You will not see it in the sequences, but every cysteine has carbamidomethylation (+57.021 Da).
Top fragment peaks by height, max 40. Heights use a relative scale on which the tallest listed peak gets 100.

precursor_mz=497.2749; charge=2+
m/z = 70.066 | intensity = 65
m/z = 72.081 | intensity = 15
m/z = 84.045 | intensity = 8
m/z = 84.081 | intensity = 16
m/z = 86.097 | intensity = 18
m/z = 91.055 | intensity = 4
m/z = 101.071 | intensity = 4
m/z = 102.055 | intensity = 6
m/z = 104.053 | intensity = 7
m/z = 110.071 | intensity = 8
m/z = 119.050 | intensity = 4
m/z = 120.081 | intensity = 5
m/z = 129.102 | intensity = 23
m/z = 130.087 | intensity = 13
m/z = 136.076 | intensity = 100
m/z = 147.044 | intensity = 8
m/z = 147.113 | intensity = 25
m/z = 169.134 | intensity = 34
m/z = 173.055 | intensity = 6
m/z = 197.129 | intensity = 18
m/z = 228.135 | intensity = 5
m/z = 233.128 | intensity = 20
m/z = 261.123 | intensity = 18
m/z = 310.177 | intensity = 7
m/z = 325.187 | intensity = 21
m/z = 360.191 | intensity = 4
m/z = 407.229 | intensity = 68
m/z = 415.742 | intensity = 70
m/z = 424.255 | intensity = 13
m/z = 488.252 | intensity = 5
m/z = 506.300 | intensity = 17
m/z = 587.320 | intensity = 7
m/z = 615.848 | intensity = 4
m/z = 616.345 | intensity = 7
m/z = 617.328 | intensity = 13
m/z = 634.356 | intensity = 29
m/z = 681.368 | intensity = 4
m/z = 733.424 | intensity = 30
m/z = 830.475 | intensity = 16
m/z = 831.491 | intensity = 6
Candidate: YPVQVPYK
Estimated confidence: very high, 99%
Also possible: none found
Formula: C49H72N10O12 | Monoisotopic mass: 992.5331 Da | Cleavages seen: 7 of 7 | Residues whose order the peaks leave open: none
What each peak is: 70.066 [imm(P)]; 72.081 [imm(V)]; 84.045 [imm(Q-NH3)]; 84.081 [imm(K-NH3)]; 101.071 [imm(Q)]; 129.102 [y1-H2O]; 130.087 [y1-NH3]; 136.076 [imm(Y)]; 147.113 [y1]; 169.134 [internal-PV-CO]; 197.129 [internal-PV]; 228.135 [internal-VQ]; 233.128 [a2]; 261.123 [b2]; 310.177 [y2]; 325.187 [internal-PVQ]; 360.191 [b3]; 407.229 [y3]; 415.742 [y7(2+)]; 424.255 [internal-PVQV]; 488.252 [b4]; 506.300 [y4]; 587.320 [b5]; 617.328 [y5-NH3]; 634.356 [y5]; 733.424 [y6]; 830.475 [y7]

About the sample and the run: Taxonomy: Homo sapiens. Experimental condition: strain: U2OS; treatment: hydroxyurea; time: 2 h; extract: His10-SUMO-2 conjugate purification (denaturing). Digested with trypsin. MS/MS fragmentation: HCD.